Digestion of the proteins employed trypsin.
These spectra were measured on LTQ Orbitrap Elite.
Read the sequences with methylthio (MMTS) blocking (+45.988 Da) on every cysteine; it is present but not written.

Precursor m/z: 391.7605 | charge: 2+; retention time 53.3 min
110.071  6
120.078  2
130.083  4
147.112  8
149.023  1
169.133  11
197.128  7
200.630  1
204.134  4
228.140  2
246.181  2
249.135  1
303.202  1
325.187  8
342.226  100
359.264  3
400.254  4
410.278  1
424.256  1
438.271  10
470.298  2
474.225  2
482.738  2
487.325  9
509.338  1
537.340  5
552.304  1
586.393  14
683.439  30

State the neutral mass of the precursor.
Result 781.506 Da; calc: (m/z − 1.00728) × 2.

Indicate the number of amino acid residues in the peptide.
7 residues.

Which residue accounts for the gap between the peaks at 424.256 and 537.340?
A gap of 113.084 fits leucine or isoleucine (L/I), residue mass 113.084.

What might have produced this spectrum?
VPVQLVK
Estimated confidence: 99%

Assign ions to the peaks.
147.112 is y1, 246.181 is y2, 359.264 is y3, 487.325 is y4, 586.393 is y5, 683.439 is y6, 342.226 is y6(2+), 197.128 is b2, 424.256 is b4, 537.340 is b5, 470.298 is y4-NH3, 169.133 is a2, 325.187 is int. PVQ, 438.271 is int. PVQL

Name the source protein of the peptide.
Alpha-mann_mid domain-containing protein (HPBE_LOCUS14027, A0A3P8B1I1), residues 524 to 530.

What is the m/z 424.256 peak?
Assignment for m/z 424.256: b4, i.e. the first 4 residues (VPVQ), charge 1+.